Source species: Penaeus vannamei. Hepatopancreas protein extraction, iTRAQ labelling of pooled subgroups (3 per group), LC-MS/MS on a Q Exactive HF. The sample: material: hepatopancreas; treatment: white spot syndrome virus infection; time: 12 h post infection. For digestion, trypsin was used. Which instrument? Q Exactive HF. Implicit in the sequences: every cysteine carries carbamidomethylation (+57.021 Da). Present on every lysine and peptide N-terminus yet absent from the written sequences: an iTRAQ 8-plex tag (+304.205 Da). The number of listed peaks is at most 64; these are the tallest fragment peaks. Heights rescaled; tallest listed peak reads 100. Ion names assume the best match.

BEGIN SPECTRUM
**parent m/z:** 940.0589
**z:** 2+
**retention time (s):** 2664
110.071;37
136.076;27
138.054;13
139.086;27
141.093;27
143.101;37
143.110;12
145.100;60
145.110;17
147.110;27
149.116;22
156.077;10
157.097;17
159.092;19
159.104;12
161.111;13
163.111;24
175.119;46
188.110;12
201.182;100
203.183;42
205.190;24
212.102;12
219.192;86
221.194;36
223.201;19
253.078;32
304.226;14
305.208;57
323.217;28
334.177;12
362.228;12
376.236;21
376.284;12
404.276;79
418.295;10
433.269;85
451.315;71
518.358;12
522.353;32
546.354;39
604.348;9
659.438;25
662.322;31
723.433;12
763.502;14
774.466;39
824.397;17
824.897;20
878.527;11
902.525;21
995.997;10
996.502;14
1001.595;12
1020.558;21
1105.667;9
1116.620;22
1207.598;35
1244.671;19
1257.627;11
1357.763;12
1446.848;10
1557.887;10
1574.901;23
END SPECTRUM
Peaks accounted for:
451.32	y1 +K
522.35	y2 +A
763.50	y4 +QI
878.53	y5 +D
1105.67	y7 +QV
1446.85	y10 +LLD
433.27	b1 +Q
546.35	b2 +L
659.44	b3 +L
774.47	b4 +D
902.53	b5 +Q
1001.60	b6 +V
1116.62	b7 +D
1244.67	b8 +Q
1357.76	b9 +I
518.36	a2
First choice: QLLDQVDQIAK
Match confidence: 99%
Modifications: only the fixed ones | Molecular formula: C69[13C]14H143N21[15N]2O25 | Monoisotopic mass: 1878.1036 Da | Mass error: -0.2 ppm | Explained intensity: 25% | Cleavages seen: 10 of 10 | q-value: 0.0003 | Source protein: Transmembrane emp24 domain-containing protein 9 (C7M84_022213, A0A423U7E5) | Location: 110-120 | Protein's organism: Penaeus vannamei | Neutral mass: 1878.103 Da | Residues whose order the peaks leave open: none